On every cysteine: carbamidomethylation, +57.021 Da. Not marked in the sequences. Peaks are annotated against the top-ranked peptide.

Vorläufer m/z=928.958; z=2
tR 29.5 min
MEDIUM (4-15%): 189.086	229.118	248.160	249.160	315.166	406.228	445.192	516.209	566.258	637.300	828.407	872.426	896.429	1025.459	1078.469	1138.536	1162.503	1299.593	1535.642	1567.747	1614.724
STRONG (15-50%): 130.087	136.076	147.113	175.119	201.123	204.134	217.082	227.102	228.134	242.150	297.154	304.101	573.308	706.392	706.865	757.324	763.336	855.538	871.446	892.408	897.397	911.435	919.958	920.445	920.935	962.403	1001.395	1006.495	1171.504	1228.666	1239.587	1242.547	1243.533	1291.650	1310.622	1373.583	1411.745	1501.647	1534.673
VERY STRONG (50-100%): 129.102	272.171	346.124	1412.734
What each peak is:
147.11 → y1
248.16 → y2
406.23 → y4
566.26 → y5
637.30 → y6
871.45 → y15^2
1006.50 → b8
1291.65 → b11
129.10 → y1-H2O
130.09 → y1-NH3
1567.75 → y14-H2O
919.96 → parent-H2O^2
920.45 → parent-NH3^2
136.08 → Y immonium
Suggested sequence: DRYILETDLTACGTTK
Match confidence: fairly confident
Mods: only the fixed ones
Molecular formula: C78H129N21O29S
Neutral mass: 1855.901 Da
Looks chimeric with: KLLQMAGIEDCYTSAR/2 at m/z 928.46, with y1 175.12, y6 757.32, y8 1001.40, y10 1171.50, y11 1242.55, y12 1373.58, y13 1501.65, y14 1614.72

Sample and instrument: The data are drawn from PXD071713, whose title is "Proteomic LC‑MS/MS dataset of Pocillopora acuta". The sample comes from Pocillopora acuta. Sample conditions: material: whole larvae (pool of 10); time: stage 4 settler. The digest was prepared with trypsin. MS instrument: Q Exactive HF | fragmentation: HCD.